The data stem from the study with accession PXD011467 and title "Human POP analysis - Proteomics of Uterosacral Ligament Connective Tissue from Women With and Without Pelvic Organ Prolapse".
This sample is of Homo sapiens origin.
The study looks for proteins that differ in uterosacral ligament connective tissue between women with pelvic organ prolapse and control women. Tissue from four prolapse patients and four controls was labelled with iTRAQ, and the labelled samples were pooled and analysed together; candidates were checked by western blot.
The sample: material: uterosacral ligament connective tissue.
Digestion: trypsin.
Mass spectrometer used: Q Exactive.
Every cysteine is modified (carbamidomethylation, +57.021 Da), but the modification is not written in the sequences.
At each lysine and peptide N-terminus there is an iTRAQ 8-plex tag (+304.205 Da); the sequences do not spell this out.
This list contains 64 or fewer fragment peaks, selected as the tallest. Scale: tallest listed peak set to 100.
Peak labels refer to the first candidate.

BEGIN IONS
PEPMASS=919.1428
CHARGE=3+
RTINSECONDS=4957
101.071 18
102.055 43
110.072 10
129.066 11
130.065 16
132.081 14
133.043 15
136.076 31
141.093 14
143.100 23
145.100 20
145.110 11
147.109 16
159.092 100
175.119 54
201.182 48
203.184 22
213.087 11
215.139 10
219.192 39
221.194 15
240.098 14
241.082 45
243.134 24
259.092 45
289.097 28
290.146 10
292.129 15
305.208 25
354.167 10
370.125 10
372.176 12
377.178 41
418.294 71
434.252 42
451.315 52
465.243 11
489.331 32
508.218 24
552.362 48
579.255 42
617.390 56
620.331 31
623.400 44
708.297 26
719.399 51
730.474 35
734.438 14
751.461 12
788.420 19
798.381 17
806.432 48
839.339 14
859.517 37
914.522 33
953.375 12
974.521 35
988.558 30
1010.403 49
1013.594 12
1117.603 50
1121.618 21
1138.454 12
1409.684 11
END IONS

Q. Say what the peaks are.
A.
451.315: y_1 +K
552.362: y_2 +T
623.400: y_3 +A
751.461: y_4 +Q
914.522: y_5 +Y
1013.594: y_6 +V
434.252: b_1 +E
620.331: b_2 +W
719.399: b_3 +V
806.432: b_4 +S
974.521: b_6 +PA
1409.684: b_9 +FCQ
734.438: y_4-NH3
788.420: b_4-H2O
101.071: immonium Q
102.055: immonium E
133.043: immonium C(cam)
136.076: immonium Y
159.092: immonium W

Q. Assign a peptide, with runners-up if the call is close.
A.
  EWVSPAFCQWFVYQATK (99%)

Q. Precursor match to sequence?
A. From the calculated m/z, 919.1436, an error of -0.9 ppm follows.

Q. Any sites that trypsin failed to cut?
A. None present.

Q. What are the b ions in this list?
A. b1, b2, b3, b4, b6 and b9.